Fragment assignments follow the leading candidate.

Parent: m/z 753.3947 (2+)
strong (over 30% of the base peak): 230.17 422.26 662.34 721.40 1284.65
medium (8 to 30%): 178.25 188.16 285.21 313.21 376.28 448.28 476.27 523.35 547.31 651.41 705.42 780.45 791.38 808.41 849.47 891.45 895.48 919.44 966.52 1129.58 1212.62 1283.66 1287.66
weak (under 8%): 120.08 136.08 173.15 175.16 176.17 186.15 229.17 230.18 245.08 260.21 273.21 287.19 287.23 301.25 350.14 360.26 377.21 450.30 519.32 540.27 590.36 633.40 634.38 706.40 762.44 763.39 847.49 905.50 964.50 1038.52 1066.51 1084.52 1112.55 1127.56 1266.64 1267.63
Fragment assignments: 376.28 is y1 +K[+229.1629] | 523.35 is y2 +F | 651.41 is y3 +Q | 780.45 is y4 +E | 895.48 is y5 +D | 966.52 is y6 +A | 1129.58 is y7 +Y | 377.21 is b1 +[+229.1629]-M[+15.9949] | 540.27 is b2 +Y | 633.40 is y3-H2O | 634.38 is y3-NH3 | 762.44 is y4-H2O | 1112.55 is y7-NH3 | 476.27 is b2-CH4SO | 547.31 is b3-CH4SO | 662.34 is b4-CH4SO | 791.38 is b5-CH4SO | 919.44 is b6-CH4SO | 1066.51 is b7-CH4SO | 721.40 is prec-CH4SO^2 | 350.14 is int. YAD | 120.08 is imm(F) | 136.08 is imm(Y) | 230.17 is whole tag
Proposed peptide: [+229.1629]-M[+15.9949]YADEQFK[+229.1629]
How sure: 0.99
Modified residues: a TMT 6/10/11-plex tag on the N-terminus, oxidation on M1 and a TMT 6/10/11-plex tag on K8 | Formula: C62[13C]8H106N12[15N]2O20S | Theoretical neutral mass: 1504.7638 Da | Matched intensity: 55% | Bond coverage: 7 of 7 | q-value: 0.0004 | Protein: 4Fe-4S ferredoxin-type domain-containing protein (Dhaf_3083, B8G045) | Location: 299-306

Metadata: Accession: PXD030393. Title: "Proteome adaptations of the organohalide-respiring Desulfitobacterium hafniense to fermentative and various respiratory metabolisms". The sample was prepared from Desulfitobacterium hafniense DCB-2. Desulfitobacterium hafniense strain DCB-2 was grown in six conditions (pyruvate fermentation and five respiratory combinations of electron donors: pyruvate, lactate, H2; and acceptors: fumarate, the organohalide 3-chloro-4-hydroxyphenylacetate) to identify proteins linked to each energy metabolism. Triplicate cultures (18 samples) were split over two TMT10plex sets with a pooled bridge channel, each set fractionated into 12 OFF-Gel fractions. Sample details: strain: DCB-2; material: cells; extract: OFF-Gel peptide fraction; fraction: 02. The enzyme used for digestion was trypsin. Instrument and fragmentation method: Orbitrap Fusion Lumos, HCD.